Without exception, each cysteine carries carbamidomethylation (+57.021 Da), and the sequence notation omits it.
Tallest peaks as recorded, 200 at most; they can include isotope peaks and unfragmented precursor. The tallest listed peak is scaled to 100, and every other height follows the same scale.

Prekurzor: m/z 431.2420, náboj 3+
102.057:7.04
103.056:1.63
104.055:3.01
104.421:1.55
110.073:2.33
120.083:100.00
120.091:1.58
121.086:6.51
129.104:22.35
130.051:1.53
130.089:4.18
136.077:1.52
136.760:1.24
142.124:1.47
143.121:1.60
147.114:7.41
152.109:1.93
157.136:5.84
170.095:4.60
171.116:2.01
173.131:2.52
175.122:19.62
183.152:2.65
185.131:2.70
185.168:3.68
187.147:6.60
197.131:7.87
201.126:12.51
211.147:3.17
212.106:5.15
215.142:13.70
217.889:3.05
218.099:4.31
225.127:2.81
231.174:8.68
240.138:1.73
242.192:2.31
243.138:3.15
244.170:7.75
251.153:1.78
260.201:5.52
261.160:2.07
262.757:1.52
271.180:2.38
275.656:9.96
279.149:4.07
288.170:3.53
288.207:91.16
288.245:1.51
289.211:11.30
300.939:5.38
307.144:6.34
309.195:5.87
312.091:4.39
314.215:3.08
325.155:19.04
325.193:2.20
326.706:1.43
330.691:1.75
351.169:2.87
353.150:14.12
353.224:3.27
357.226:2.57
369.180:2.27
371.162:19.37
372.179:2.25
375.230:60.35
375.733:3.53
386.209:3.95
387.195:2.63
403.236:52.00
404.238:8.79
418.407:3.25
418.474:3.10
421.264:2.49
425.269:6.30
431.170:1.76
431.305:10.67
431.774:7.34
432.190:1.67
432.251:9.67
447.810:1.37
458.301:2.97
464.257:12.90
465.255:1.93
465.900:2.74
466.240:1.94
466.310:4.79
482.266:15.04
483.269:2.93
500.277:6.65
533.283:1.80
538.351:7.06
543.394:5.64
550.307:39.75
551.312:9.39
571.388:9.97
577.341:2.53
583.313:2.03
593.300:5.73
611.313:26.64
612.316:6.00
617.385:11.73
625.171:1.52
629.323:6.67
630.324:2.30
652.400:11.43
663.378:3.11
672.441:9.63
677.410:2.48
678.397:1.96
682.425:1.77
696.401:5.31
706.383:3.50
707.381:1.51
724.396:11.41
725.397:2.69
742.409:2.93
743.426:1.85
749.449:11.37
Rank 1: ELKEELFN[Deamidated]LR, probability 0.99
PTMs: deamidation on N8 | Calculated monoisotopic mass: 1290.6820 Da | Precursor mass error: +17.2 ppm | Explained intensity: 50% | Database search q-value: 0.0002 | Protein match: Large ribosomal subunit protein uL29 (rpmC, A0A1D2L5H8) | Residues: 20-29 | Precursor neutral mass: 1290.704 Da
Peak identities: 102.057: a1 | 120.083: imm F | 121.086: imm F 13C | 175.122: y1 | 215.142: a2 | 225.127: b2-H2O | 242.192: int. LK | 243.138: b2 | 271.180: y2-NH3 | 275.656: y4++ | 288.207: y2 | 289.211: y2 13C | 353.224: b3-H2O | 369.180: int. KEE-H2O | 372.179: int. EEL | 386.209: y3-NH3 | 387.195: int. KEE | 403.236: y3 | 404.238: y3 13C | 482.266: b4-H2O | 483.269: b4-H2O 13C | 500.277: b4 | 533.283: y4-NH3 | 550.307: y4 | 551.312: y4 13C | 611.313: b5-H2O | 612.316: b5-H2O 13C | 629.323: b5 | 630.324: b5 13C | 724.396: b6-H2O | 725.397: b6-H2O 13C | 742.409: b6

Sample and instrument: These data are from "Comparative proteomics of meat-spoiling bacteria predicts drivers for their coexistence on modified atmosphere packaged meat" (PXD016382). Sample details: material: bacterial cells; medium: meat simulation medium; time: exponential growth phase. Proteins were cut into peptides with trypsin. Acquisition: HCD on Q Exactive HF-X.